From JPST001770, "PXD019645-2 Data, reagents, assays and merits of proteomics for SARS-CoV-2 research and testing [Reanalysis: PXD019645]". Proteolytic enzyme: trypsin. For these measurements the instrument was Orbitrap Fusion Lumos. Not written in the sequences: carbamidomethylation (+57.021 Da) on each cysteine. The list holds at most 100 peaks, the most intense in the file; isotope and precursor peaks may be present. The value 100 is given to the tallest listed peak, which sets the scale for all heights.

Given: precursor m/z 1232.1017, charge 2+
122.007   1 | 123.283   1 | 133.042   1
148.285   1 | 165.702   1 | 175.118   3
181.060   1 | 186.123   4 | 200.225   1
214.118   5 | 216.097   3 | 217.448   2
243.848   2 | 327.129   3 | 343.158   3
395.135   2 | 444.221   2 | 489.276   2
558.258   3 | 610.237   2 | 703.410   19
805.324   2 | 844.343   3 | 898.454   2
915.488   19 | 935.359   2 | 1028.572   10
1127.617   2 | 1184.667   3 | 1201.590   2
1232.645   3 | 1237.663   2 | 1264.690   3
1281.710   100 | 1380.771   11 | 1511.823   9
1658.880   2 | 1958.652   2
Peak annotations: {"175.118": "y1 +R", "489.276": "y4 +NTV", "703.410": "y6 +TL", "915.488": "y8 +PD", "1028.572": "y9 +L", "1184.667": "y11 +GV", "1281.710": "y12 +P", "1380.771": "y13 +V", "1511.823": "y14 +M", "1658.880": "y15 +F", "214.118": "b2 +NV", "343.158": "b3 +E", "558.258": "b5 +NT", "805.324": "b7 +SC", "898.454": "y8-NH3", "1264.690": "y12-NH3", "935.359": "b8-NH3", "186.123": "a2", "216.097": "NT internal", "395.135": "SCF internal", "133.042": "immonium C(cam)"}
Match: NVENTSCFMVPGVLPDTLNTVR
Estimated confidence: firm
PTMs: only the fixed ones; Chemical formula: C105H171N29O35S2; Calculated monoisotopic mass: 2462.1934 Da; Error: -1.8 ppm; Explained intensity: 87%; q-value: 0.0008